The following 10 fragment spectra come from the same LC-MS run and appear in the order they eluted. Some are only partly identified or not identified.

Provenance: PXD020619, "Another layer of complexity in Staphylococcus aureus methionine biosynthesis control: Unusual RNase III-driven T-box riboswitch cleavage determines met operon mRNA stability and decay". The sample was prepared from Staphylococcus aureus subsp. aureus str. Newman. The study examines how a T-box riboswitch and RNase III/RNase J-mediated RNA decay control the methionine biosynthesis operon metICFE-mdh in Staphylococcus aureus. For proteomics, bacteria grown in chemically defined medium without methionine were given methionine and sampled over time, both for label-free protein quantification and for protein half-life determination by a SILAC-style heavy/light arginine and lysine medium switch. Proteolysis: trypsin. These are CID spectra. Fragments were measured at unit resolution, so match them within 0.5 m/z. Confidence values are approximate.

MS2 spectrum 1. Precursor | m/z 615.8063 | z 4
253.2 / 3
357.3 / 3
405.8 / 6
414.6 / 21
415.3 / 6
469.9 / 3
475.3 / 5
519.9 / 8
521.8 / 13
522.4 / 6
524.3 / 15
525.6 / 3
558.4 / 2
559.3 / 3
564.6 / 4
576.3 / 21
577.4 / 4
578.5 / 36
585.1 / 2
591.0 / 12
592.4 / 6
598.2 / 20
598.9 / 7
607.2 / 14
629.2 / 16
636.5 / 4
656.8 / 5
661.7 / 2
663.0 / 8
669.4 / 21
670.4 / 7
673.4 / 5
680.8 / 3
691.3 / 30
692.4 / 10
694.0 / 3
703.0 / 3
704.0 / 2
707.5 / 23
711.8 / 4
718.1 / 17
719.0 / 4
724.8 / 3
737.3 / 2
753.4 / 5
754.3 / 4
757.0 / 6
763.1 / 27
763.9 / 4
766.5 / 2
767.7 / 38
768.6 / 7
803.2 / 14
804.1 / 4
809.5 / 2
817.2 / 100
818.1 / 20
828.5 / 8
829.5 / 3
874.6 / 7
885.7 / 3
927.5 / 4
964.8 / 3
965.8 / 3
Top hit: YAYRN(deam)GVGRPEGIVVHDTANDR
How sure: 90%
Elemental formula: C105H162N34O35; Precursor error: +0.8 ppm; Cleavages seen: 10 of 21; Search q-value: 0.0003
Fragment matches: 475.3 = y4, 576.3 = y5 +T, 691.3 = y6 +D, 828.5 = y7 +H, 927.5 = y8 +V, 598.9 = y11++ +GIV, 598.2 = y17+++, 669.4 = b5, 519.9 = b9++, 718.1 = b13++, 767.7 = b14++ +V, 817.2 = b15++ +V, 885.7 = b16++ +H, 591.0 = b16+++, 629.2 = b17+++ +D, 763.1 = b21+++, 577.4 = y5 isotope, 670.4 = b5 isotope, 692.4 = y6 isotope, 829.5 = y7 isotope

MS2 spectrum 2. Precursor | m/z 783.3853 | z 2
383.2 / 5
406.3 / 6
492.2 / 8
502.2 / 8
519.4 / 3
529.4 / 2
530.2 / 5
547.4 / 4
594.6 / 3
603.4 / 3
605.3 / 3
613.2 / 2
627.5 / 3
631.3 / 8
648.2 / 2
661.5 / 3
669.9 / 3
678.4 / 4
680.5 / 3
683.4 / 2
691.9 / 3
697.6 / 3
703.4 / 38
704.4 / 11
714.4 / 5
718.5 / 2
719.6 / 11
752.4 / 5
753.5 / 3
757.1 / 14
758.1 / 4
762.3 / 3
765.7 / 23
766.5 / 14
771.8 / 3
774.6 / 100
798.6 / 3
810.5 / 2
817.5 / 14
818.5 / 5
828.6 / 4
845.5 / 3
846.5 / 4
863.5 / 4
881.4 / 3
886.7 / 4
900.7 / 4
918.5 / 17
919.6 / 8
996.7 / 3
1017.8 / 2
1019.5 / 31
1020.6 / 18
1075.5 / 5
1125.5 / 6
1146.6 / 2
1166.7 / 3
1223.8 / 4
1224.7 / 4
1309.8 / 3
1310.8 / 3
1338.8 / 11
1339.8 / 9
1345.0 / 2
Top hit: QVDGFTTNPSLM(cam)AK
How sure: 65%
Lower-ranked matches: QVDGFTTNPSLMAK(cam) (10%)
Same sequence; the site is what is uncertain.
Fragment matches (top candidate): 406.3 = y3 +M(cam)AK, 703.4 = y6 +PSL, 817.5 = y7 +N, 918.5 = y8 +T, 1019.5 = y9 +T, 1166.7 = y10 +F, 1223.8 = y11 +G, 1338.8 = y12 +D, 669.9 = y12++, 719.6 = y13++ +V, 547.4 = b5, 863.5 = b8 +TTN, 383.2 = b4-NH3, 529.4 = b5-H2O, 530.2 = b5-NH3, 631.3 = b6-NH3, 774.6 = parent-H2O++, 704.4 = y6 isotope, 818.5 = y7 isotope, 919.6 = y8 isotope, 1020.6 = y9 isotope, 1224.7 = y11 isotope, 1339.8 = y12 isotope

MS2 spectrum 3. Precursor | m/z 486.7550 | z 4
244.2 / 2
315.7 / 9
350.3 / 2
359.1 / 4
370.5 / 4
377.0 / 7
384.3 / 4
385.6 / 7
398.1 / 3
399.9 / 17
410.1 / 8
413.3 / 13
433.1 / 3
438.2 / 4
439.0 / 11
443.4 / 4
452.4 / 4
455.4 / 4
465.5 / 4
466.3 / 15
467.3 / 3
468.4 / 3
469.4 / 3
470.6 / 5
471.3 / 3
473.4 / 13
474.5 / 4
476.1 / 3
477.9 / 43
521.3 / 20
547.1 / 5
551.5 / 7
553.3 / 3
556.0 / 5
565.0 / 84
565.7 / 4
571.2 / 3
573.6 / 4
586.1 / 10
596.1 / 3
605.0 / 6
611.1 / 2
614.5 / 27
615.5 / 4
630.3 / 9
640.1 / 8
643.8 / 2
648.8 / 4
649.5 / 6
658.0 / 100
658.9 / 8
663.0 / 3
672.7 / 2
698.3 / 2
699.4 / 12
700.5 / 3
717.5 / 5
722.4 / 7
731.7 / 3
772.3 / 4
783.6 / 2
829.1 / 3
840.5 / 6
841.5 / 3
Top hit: LGVNVFSVSTDTH(cam)FVHK
How sure: 35%
Lower-ranked matches: LGVNVFSVSTDTHFVH(cam)K (35%)
Same sequence; the site is what is uncertain.
Fragment matches (top candidate): 413.3 = y6++, 565.0 = y9++ +STD, 614.5 = y10++ +V, 658.0 = y11++ +S, 439.0 = y11+++, 384.3 = b4, 630.3 = b6 +VF, 315.7 = b6++, 717.5 = b7 +S, 586.1 = y15-H2O+++, 466.3 = b5-NH3, 399.9 = b8-H2O++, 521.3 = y8++ or y13+++, 467.3 = b5-NH3 isotope

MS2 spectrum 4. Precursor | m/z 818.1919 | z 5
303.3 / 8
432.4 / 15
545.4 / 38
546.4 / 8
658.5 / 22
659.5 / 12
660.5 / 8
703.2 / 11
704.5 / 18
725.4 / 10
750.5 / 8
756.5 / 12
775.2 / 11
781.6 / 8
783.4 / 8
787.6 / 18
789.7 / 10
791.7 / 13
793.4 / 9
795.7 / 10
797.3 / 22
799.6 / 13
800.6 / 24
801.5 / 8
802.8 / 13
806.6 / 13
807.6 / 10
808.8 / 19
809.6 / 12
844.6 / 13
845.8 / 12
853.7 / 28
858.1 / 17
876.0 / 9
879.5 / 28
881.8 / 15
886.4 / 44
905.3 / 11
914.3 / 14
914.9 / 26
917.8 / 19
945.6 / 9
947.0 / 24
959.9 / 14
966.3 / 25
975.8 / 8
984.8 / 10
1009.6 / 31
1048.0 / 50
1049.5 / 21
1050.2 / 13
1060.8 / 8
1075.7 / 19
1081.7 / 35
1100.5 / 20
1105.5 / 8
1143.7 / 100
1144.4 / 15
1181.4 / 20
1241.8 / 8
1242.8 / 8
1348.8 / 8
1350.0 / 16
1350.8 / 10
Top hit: YKGIDAIGQAYHSGDTITGSTVHYVDSGMDTGEIIEQR with an M+2 precursor
How sure: 85%
Elemental formula: C175H270N48O63S; Cleavages seen: 9 of 37; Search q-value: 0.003; Species: Staphylococcus aureus
Fragment matches: 303.3 = y2 +QR, 432.4 = y3 +E, 545.4 = y4 +I, 658.5 = y5 +I, 787.6 = y6 +E, 844.6 = y7 +G, 945.6 = y8 +T, 703.2 = b13++, 879.5 = b25+++, 1100.5 = b32+++, 800.6 = b8-H2O, 1009.6 = b29+++ or b20-H2O++, 546.4 = y4 isotope, 659.5 = y5 isotope

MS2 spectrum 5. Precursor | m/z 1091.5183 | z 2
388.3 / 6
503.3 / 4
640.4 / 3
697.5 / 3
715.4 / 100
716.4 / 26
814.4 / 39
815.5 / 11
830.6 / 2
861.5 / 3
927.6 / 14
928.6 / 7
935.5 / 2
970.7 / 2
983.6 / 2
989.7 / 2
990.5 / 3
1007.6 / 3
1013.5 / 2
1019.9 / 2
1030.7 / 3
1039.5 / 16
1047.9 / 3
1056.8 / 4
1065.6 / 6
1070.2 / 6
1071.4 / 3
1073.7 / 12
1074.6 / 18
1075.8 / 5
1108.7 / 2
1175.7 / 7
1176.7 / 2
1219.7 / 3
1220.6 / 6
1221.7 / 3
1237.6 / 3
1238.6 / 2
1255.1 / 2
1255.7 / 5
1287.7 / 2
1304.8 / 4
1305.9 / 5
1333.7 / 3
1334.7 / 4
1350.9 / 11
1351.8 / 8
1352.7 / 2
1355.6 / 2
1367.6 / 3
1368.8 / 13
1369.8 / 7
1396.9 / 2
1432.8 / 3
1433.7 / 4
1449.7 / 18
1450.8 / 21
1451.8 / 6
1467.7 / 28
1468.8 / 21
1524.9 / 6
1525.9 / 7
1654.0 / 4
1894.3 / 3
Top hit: no confident match

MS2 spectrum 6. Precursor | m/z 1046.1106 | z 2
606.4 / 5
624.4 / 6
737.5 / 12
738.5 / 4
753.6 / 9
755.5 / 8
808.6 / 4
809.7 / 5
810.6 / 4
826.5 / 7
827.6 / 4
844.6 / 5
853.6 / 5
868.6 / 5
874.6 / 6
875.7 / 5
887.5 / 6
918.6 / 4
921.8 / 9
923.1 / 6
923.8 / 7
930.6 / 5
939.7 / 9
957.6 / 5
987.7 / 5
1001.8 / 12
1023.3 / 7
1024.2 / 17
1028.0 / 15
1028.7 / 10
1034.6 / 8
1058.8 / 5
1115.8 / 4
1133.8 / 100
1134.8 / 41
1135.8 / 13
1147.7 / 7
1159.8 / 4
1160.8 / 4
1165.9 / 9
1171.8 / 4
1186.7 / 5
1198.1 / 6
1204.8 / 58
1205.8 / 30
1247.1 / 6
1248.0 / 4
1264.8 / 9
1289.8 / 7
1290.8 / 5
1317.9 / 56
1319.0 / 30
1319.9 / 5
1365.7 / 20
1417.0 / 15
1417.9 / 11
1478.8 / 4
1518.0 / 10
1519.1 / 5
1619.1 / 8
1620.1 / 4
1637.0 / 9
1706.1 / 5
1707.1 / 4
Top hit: ISALSTTVLAPLGIYSDKIK with an M+1 precursor
How sure: 90%
Elemental formula: C96H164N22O29; Cleavages seen: 9 of 19; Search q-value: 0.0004; Species: Staphylococcus aureus
Fragment matches: 753.6 = y6, 923.8 = y8 +GI, 1133.8 = y10 +PL, 1204.8 = y11 +A, 1317.9 = y12 +L, 1417.0 = y13 +V, 1518.0 = y14 +T, 1619.1 = y15 +T, 1706.1 = y16 +S, 853.6 = y16++, 957.6 = b10, 1115.8 = y10-H2O, 755.5 = b8-H2O, 868.6 = b9-H2O, 939.7 = b10-H2O, 1134.8 = y10 isotope, 1205.8 = y11 isotope, 1319.0 = y12 isotope, 1417.9 = y13 isotope, 1519.1 = y14 isotope, 1620.1 = y15 isotope, 1707.1 = y16 isotope

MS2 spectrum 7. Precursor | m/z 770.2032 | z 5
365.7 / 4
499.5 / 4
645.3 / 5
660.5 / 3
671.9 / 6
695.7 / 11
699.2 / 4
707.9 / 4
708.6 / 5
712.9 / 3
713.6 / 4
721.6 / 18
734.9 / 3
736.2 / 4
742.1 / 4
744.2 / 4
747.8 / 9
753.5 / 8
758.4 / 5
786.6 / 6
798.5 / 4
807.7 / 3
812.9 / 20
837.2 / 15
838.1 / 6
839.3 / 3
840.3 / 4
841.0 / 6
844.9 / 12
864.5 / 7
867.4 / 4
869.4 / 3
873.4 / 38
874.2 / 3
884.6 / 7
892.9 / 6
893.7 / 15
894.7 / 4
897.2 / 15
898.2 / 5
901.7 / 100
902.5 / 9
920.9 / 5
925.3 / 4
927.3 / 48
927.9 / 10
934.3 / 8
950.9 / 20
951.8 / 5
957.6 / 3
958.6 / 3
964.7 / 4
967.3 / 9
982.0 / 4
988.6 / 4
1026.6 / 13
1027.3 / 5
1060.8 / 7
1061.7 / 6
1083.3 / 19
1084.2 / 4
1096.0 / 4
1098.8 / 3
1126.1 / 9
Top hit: LMLNQGINLAPSKFEAWFLTTEHTEEDIKQTLK with an M+1 precursor
How sure: 75%
Lower-ranked matches: LMLNQGINLAPSKFEAWFLTTEHTEEDIKQ(deam)TLK (10%)
A deamidated peptide is hard to tell from a heavier isotope of the unmodified one.
Species: Staphylococcus aureus
Fragment matches (top candidate): 837.2 = y14++, 893.7 = y15++ +L, 967.3 = y16++ +F, 927.3 = y23+++, 950.9 = y24+++ +A, 1026.6 = y26+++ +NL, 1083.3 = y28+++ +GI, 864.5 = b16++, 867.4 = b8-NH3

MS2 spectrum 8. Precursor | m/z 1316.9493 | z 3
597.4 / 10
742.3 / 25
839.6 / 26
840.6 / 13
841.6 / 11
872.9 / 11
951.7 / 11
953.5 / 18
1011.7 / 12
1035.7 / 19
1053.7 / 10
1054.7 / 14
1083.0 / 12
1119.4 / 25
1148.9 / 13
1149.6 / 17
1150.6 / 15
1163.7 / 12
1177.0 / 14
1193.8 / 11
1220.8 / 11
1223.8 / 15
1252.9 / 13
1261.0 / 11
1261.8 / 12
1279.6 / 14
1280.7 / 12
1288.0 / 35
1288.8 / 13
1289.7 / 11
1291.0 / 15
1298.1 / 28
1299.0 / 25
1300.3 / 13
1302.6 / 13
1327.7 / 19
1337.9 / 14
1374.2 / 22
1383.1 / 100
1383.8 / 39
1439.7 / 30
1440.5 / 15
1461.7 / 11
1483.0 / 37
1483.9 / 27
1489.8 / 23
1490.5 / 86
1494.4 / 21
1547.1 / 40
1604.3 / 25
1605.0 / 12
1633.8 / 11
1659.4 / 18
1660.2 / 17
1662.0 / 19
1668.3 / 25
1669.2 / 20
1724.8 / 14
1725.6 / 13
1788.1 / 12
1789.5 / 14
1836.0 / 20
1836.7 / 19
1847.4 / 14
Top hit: QQDELQDITLLGNQDNTYN(deam)FDYRPDVLESFDNK
How sure: 50%
Lower-ranked matches: QQDELQDITLLGNQDN(deam)TYNFDYRPDVLESFDNK (30%)
Same sequence; the site is what is uncertain.
Fragment matches (top candidate): 951.7 = y8, 1163.7 = y10 +PD, 1483.0 = y12 +YR, 1383.1 = y23++, 1439.7 = y24++ +L, 1490.5 = y25++ +T, 1547.1 = y26++ +I, 1604.3 = y27++ +D, 1789.5 = y30++ +ELQ, 597.4 = b5-NH3, 839.6 = b7-H2O, 1054.7 = b9-NH3, 1337.9 = b12-NH3, 1836.0 = b31-H2O++, 742.3 = y12++ or b6, 1053.7 = b9-H2O or y17-H2O++, 1177.0 = b20++ or y19++, 1298.1 = y21++ or b11, 1483.9 = y12 isotope

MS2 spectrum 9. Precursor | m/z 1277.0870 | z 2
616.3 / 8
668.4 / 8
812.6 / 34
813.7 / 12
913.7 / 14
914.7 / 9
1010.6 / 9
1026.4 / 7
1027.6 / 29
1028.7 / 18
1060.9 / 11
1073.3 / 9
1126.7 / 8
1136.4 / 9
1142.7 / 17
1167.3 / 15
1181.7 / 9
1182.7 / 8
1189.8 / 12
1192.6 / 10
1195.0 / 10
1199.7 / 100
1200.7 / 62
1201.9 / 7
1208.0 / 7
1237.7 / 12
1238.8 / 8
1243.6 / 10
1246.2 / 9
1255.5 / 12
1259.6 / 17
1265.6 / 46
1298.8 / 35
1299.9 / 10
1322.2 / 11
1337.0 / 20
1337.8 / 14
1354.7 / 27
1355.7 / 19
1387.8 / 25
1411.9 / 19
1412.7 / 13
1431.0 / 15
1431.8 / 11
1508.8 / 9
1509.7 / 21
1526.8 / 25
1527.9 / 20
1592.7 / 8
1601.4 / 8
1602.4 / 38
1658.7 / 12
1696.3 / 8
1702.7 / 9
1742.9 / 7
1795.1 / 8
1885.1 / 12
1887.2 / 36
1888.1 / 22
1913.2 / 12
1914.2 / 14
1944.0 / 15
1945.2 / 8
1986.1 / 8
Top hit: FYTEEGNWDLVGNN(deam)TPVFFFR
How sure: 75%
Lower-ranked matches: FYTEEGNWDLVGN(deam)NTPVFFFR (10%)
Same sequence; the site is what is uncertain.
Fragment matches (top candidate): 616.3 = y4, 812.6 = y6 +PV, 913.7 = y7 +T, 1028.7 = y8 +N(deam), 1142.7 = y9 +N, 1199.7 = y10 +G, 1298.8 = y11 +V, 1411.9 = y12 +L, 1526.8 = y13 +D, 1027.6 = b8, 1255.5 = b10 +DL, 1354.7 = b11 +V, 1181.7 = y10-H2O, 1010.6 = b8-NH3, 1237.7 = b10-H2O, 1508.8 = b13-NH3, 813.7 = y6 isotope, 914.7 = y7 isotope, 1200.7 = y10 isotope, 1238.8 = b10-H2O isotope, 1299.9 = y11 isotope, 1355.7 = b11 isotope, 1412.7 = y12 isotope, 1527.9 = y13 isotope

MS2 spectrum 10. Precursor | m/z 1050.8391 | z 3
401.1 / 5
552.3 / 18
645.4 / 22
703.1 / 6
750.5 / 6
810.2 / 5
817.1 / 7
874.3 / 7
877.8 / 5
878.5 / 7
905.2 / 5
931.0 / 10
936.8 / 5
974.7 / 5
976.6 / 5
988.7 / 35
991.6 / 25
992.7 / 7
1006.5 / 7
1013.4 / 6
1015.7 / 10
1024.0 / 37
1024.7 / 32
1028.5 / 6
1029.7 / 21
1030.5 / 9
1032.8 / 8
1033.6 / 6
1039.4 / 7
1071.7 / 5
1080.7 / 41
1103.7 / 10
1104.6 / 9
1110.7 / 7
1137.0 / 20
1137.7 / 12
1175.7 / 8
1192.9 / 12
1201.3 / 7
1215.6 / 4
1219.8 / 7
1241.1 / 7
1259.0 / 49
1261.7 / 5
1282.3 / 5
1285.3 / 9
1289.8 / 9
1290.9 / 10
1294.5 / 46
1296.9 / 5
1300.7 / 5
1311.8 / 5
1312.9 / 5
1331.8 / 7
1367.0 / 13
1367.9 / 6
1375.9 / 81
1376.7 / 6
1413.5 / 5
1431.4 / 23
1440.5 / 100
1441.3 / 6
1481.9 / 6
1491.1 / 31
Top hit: (cam)-ITEYADQLLADLDDLDWPESLKDMQR
How sure: 65%
Lower-ranked matches: ITE(cam)YADQLLADLDDLDWPESLKDMQR (5%)
Same sequence; the site is what is uncertain.
Fragment matches (top candidate): 1006.5 = y8, 1103.7 = y9 +P, 552.3 = y9++, 1289.8 = y10 +W, 645.4 = y10++, 817.1 = y13++ +DLD, 931.0 = y15++ +LD, 988.7 = y16++ +D, 1024.0 = y17++ +A, 1080.7 = y18++ +L, 1137.0 = y19++ +L, 1201.3 = y20++ +Q, 1259.0 = y21++ +D, 1294.5 = y22++ +A, 1375.9 = y23++ +Y, 1440.5 = y24++ +E, 1491.1 = y25++ +T, 750.5 = b6, 878.5 = b7 +Q, 991.6 = b8 +L, 1175.7 = b10 +LA, 1290.9 = b11 +D, 1285.3 = y22-H2O++, 1367.0 = y23-H2O++, 1431.4 = y24-H2O++, 974.7 = b8-NH3, 992.7 = b8 isotope